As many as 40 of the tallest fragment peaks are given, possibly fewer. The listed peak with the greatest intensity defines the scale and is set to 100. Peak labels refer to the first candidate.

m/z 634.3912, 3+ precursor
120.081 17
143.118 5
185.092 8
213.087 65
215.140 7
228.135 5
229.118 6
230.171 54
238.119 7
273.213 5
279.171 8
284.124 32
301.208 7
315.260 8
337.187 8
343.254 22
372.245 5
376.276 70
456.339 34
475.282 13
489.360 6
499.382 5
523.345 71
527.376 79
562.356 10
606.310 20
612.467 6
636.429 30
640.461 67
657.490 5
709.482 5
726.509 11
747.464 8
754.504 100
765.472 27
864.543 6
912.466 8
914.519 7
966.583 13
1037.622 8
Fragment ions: b(5) (754.504), b(3) (527.376), y(2) (523.345), y(1) (376.276), b(4) (640.461), int. PD (213.087), cleaved tag (230.171), b(2) (456.339), int. PDA (284.124), y(3) (636.429), y(4) (765.472), b(1) (343.254), immonium F (120.081), b(7) (966.583), a(5) (726.509), a(1) (315.260), y(4)-H2O (747.464), int. PD-CO (185.092), b(8) (1037.622), a(4) (612.467), int. VE (229.118), y(5) (864.543), a(3) (499.382), int. LN (228.135)
Interpretation: (+229.16)-LLALNPDAVELFK(+229.16)
Confidence: 99%
Chemical formula: C84[13C]8H151N17[15N]2O23
Backbone bonds with an ion: 11 of 12
Taxon: Mus musculus
Order not shown by the fragments: P6-D7

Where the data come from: Sample organism: Mus musculus. Sample conditions: material: skeletal muscle. The protease here was trypsin. The measurements were made on Q Exactive HF.